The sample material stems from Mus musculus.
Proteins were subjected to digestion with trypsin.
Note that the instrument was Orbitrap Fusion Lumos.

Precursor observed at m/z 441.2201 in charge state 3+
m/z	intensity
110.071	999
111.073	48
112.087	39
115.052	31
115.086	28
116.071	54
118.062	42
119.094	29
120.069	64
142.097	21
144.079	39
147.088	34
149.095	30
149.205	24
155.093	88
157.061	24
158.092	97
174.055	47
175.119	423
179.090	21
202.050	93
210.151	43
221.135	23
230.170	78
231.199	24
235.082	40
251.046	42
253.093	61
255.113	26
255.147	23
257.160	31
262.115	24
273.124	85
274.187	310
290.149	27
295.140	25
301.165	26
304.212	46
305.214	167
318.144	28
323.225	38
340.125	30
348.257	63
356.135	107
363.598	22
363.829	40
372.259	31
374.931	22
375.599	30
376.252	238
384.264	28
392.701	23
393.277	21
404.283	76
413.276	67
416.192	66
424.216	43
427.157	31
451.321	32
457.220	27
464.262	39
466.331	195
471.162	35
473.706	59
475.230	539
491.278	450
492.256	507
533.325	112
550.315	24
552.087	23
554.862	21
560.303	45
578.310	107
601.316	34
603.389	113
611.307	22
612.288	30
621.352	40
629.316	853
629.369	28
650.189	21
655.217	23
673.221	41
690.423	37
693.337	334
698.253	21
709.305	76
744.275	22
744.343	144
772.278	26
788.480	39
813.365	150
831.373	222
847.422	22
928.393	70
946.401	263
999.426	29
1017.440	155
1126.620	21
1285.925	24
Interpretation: [+304.2071]-ADSDHW[+31.9898]VR - 90%
PTMs: a TMTpro tag on the N-terminus and dioxidation on W6; Mass error: +0.1 ppm; Explained intensity: 70%; Bonds covered: 7 of 7; Source protein: Titin (Ttn, A2ASS6); Protein positions: 21419-21426
Identified fragments: 110.071 -> Imm-H, 629.316 -> y4, 475.230 -> y3-NH3, 492.256 -> y3, 491.278 -> b2, 175.119 -> y1, 693.337 -> b4, 274.187 -> y2, 946.401 -> y7, 376.252 -> b1, 831.373 -> y6, 305.214 -> intact tag, 813.365 -> y6-H2O, 744.343 -> y5, 578.310 -> b3, 356.135 -> internal HW[+31.9898], 158.092 -> y1-NH3, 928.393 -> y7-H2O, 416.192 -> y6++, 348.257 -> a1, 253.093 -> internal DH, 473.706 -> y7++, 111.073 -> Imm-H M+1, 560.303 -> b3-H2O, 112.087 -> Imm-R-NH3, 471.162 -> internal DHW[+31.9898], 257.160 -> y2-NH3, 612.288 -> y4-NH3, 340.125 -> internal SDH, 318.144 -> internal W[+31.9898]V, 290.149 -> internal W[+31.9898]V-CO, 550.315 -> a3, 611.307 -> y4-H2O